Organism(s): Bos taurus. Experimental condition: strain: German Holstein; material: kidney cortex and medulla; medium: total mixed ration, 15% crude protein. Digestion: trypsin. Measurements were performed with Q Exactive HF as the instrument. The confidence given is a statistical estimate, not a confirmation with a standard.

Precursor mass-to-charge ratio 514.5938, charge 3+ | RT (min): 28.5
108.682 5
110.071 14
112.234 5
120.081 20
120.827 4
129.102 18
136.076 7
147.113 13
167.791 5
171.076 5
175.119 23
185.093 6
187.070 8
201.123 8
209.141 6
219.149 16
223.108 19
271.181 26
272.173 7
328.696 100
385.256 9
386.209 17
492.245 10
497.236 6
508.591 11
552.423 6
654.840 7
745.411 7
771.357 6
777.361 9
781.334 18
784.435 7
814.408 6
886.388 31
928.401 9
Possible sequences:
1) ESSVRPDDDRIPR, probability 99%
Mods: none | Chemical formula: C62H104N22O24 | Calculated mass: 1540.7594 Da | Precursor error: +0.1 ppm | Intensity explained: 52% | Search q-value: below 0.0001 | Protein: Eukaryotic translation initiation factor 3 subunit A (EIF3A, A0AAA9S6A7) | Location: 947-959 | Observed mass: 1540.760 Da
Fragment assignments: 328.696 y5++; 886.388 b8+; 271.181 y4++; 175.119 y1+; 386.209 y6++; 508.591 precursor-H2O+++; 492.245 y8++; 385.256 y3+; 654.840 y11-NH3++; 272.173 y2+; 771.357 b7+